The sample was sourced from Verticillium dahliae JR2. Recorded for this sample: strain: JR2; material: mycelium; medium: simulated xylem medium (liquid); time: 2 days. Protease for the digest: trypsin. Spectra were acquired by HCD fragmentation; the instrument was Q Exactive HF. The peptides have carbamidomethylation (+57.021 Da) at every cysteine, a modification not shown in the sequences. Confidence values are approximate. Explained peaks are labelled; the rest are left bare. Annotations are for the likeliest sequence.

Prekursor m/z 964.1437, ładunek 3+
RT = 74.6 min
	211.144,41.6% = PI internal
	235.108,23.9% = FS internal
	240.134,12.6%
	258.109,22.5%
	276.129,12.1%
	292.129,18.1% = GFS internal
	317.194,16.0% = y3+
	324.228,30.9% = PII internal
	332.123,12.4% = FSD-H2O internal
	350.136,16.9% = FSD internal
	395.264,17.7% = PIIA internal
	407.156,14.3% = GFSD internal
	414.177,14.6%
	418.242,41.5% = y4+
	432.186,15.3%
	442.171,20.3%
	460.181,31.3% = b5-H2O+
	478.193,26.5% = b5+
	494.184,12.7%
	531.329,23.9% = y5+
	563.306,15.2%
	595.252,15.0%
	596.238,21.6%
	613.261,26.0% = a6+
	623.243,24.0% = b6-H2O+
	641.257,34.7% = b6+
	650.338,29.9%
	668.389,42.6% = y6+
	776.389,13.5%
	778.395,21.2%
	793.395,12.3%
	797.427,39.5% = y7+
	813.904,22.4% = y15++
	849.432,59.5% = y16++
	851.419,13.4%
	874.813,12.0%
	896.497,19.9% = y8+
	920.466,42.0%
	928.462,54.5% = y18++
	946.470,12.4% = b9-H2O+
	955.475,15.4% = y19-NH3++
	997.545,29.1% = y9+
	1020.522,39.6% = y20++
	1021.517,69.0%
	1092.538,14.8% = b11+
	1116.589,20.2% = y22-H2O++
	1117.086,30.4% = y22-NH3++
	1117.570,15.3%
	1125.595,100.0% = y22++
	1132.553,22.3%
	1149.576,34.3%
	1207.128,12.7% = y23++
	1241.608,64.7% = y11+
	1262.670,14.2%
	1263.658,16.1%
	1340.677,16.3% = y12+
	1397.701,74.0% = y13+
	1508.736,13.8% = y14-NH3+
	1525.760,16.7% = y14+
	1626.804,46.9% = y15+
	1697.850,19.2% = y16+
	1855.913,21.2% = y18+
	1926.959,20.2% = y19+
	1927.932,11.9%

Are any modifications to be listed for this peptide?
None to report.

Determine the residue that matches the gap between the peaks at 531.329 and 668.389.
The residue matching the gap of 137.060 is histidine (H), residue mass 137.059.

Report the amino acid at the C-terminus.
Arginine (R).

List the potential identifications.
AGFSDYPIIAGTATQGVDETVEHLTAAR (0.99)

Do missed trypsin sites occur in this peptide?
Zero.

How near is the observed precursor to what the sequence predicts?
Theory gives m/z 964.1454; the error is then -1.8 ppm.

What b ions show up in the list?
b5, b6 and b11.

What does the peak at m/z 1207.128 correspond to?
m/z 1207.128 is labelled y23++, which refers to the last 23 residues (YPIIAGTATQGVDETVEHLTAAR), charge 2+.